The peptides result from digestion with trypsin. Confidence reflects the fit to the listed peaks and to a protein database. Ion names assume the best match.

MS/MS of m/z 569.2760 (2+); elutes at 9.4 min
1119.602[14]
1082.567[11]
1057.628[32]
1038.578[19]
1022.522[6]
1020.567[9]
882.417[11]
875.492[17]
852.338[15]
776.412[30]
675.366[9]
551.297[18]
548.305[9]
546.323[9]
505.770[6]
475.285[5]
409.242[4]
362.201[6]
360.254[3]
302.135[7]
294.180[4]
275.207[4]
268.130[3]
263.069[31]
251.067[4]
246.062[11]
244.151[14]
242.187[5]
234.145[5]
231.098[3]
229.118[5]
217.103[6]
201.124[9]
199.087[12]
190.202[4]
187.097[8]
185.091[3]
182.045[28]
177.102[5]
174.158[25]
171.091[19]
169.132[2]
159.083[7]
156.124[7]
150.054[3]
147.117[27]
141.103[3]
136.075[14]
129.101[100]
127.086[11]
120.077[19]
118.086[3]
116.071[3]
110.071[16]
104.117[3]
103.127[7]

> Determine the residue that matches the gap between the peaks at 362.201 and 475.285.
A difference of 113.084 is observed; it matches leucine or isoleucine (L/I), residue mass 113.084.

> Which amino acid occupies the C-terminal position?
K, that is, lysine.

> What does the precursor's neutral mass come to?
It is 1136.537 Da, since (m/z − 1.00728) × 2 gives that value.

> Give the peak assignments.
- 234.145: y(2)
- 362.201: y(3)
- 475.285: y(4)
- 546.323: y(5)
- 675.366: y(6)
- 776.412: y(7)
- 875.492: y(8)
- 1022.522: y(9)
- 263.069: b(2)
- 129.101: y(1)-H2O

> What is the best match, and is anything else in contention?
DM[Oxidation]VTEAIQSK
Certainty: very high
Also possible: none found

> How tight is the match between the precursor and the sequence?
Theory gives m/z 569.2764; the error is then -0.8 ppm.

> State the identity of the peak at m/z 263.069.
m/z 263.069 corresponds to b(2), i.e. the first 2 residues (DM), charge 1+.

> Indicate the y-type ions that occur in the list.
y2, y3, y4, y5, y6, y7, y8 and y9.

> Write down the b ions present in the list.
b2.